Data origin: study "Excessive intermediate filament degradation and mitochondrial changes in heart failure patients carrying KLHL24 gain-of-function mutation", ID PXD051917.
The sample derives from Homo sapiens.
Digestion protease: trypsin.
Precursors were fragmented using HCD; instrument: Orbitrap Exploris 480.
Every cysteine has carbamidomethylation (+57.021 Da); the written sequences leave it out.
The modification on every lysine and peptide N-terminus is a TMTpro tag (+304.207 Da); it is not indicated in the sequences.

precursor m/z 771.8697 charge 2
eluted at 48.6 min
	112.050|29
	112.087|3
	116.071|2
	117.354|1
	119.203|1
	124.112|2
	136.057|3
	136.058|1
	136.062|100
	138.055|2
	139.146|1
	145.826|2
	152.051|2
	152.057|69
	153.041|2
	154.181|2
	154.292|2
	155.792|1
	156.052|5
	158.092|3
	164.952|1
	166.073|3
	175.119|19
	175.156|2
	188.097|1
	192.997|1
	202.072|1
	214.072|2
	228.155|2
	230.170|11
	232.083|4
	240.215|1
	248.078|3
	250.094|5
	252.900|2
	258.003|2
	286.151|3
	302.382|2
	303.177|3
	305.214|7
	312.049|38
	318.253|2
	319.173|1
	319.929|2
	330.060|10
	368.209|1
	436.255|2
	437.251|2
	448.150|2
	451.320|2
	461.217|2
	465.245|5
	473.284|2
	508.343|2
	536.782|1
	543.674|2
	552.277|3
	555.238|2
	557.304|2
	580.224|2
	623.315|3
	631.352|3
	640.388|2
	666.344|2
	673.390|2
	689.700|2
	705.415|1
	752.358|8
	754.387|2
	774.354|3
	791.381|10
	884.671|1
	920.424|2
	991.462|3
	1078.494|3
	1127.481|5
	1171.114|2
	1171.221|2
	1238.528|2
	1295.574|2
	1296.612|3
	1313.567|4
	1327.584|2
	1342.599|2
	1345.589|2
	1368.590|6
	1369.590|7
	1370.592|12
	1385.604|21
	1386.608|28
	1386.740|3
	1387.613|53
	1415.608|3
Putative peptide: CSAECGTGIQR 90%
Molecular formula: C54[13C]7H104N18[15N]2O22S2
Monoisotopic mass: 1541.7251 Da
Precursor error: -0.2 ppm
Intensity explained: 15%
Bond coverage: 9 of 10
Source protein: ADAMTS-like protein 4 (ADAMTSL4, Q6UY14)
Species: Homo sapiens
Observed mass: 1541.725 Da
Annotation:
m/z 175.119: y1
m/z 791.381: y7
m/z 752.358: b4
m/z 305.214: cleaved tag
m/z 465.245: b1
m/z 1127.481: b8
m/z 1078.494: y10
m/z 286.151: y2-NH3
m/z 623.315: b3
m/z 631.352: y6
m/z 552.277: b2
m/z 112.087: immonium R-NH3
m/z 158.092: y1-NH3
m/z 303.177: y2
m/z 991.462: y9
m/z 774.354: y7-NH3
m/z 920.424: y8
m/z 473.284: y4
m/z 437.251: a1
m/z 557.304: y5-NH3